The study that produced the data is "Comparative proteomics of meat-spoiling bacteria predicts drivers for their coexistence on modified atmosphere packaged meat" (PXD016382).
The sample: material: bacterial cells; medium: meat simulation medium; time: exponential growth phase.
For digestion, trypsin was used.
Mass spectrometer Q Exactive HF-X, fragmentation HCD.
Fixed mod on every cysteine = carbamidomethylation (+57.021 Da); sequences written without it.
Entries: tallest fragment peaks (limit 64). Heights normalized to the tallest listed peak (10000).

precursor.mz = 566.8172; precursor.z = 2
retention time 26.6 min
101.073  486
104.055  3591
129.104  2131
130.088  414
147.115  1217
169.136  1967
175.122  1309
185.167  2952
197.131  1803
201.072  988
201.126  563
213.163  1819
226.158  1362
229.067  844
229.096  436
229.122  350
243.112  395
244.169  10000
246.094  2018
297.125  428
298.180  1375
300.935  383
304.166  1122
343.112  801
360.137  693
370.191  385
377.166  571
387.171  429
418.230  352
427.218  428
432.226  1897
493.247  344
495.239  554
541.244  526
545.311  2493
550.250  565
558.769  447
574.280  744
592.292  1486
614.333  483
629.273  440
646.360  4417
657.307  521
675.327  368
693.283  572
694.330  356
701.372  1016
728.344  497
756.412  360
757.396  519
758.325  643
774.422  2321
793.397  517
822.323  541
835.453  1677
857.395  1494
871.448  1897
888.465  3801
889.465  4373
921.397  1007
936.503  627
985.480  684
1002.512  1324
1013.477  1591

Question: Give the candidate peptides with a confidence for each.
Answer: PVTPHNKDPK (secure, 98%)

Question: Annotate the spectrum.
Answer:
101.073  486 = unassigned
104.055  3591 = unassigned
129.104  2131 = y1-H2O+
130.088  414 = y1-NH3+
147.115  1217 = y1+
169.136  1967 = a2+
175.122  1309 = unassigned
185.167  2952 = unassigned
197.131  1803 = b2+
201.072  988 = unassigned
201.126  563 = unassigned
213.163  1819 = unassigned
226.158  1362 = y2-H2O+
229.067  844 = unassigned
229.096  436 = unassigned
229.122  350 = unassigned
243.112  395 = unassigned
244.169  10000 = y2+
246.094  2018 = unassigned
297.125  428 = unassigned
298.180  1375 = b3+
300.935  383 = unassigned
304.166  1122 = unassigned
343.112  801 = unassigned
360.137  693 = unassigned
370.191  385 = unassigned
377.166  571 = unassigned
387.171  429 = unassigned
418.230  352 = y7++
427.218  428 = unassigned
432.226  1897 = unassigned
493.247  344 = unassigned
495.239  554 = internal-HNKD
541.244  526 = unassigned
545.311  2493 = unassigned
550.250  565 = unassigned
558.769  447 = unassigned
574.280  744 = unassigned
592.292  1486 = internal-PHNKD
614.333  483 = unassigned
629.273  440 = unassigned
646.360  4417 = unassigned
657.307  521 = unassigned
675.327  368 = unassigned
693.283  572 = unassigned
694.330  356 = unassigned
701.372  1016 = unassigned
728.344  497 = unassigned
756.412  360 = unassigned
757.396  519 = unassigned
758.325  643 = unassigned
774.422  2321 = unassigned
793.397  517 = unassigned
822.323  541 = unassigned
835.453  1677 = y7+
857.395  1494 = unassigned
871.448  1897 = b8-H2O+
888.465  3801 = unassigned
889.465  4373 = b8+
921.397  1007 = unassigned
936.503  627 = y8+
985.480  684 = unassigned
1002.512  1324 = unassigned
1013.477  1591 = unassigned

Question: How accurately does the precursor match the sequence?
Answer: The calculated value is m/z 566.8091, and the resulting error is +14.3 ppm.

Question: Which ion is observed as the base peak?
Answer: m/z 244.169, ion y2+, the last 2 residues (PK), charge 1+.

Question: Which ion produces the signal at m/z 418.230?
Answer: The peak at m/z 418.230 comes from y7++, that is, the last 7 residues (PHNKDPK), charge 2+.

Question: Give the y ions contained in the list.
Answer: y1, y2, y7 and y8.